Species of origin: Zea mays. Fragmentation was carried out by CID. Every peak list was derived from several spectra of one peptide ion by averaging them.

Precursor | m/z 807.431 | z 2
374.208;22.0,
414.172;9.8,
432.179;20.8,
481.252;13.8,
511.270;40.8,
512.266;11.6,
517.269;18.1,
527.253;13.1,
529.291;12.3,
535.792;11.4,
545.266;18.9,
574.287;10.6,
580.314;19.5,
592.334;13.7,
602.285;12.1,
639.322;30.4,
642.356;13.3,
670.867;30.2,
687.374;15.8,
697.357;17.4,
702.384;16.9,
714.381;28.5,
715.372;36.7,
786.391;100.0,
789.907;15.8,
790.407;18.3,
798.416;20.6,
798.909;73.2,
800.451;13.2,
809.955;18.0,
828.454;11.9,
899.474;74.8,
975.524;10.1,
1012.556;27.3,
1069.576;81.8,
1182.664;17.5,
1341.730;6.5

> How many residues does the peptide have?
The peptide is 15 residues long.

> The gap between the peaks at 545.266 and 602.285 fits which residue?
Spacing 57.019 -> glycine (G), residue mass 57.021.

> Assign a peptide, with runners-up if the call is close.
WSGTLGLIFQHAGAR
Confidence in the match: very strong

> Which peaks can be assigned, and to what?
[(374.21, "y4"), (511.27, "y5"), (639.32, "y6"), (786.39, "y7"), (899.47, "y8"), (1012.56, "y9"), (1069.58, "y10"), (1182.66, "y11"), (642.36, "y12 2+"), (670.87, "y13 2+"), (714.38, "y14 2+"), (432.18, "b4"), (545.27, "b5"), (602.29, "b6"), (715.37, "b7"), (828.45, "b8"), (975.52, "b9"), (414.17, "b4-H2O"), (527.25, "b5-H2O"), (697.36, "b7-H2O"), (517.27, "a5"), (574.29, "a6"), (687.37, "a7"), (800.45, "a8"), (798.42, "prec-H2O 2+"), (798.91, "prec-NH3 2+"), (512.27, "y5 iso1")]

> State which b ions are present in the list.
b4, b5, b6, b7, b8 and b9.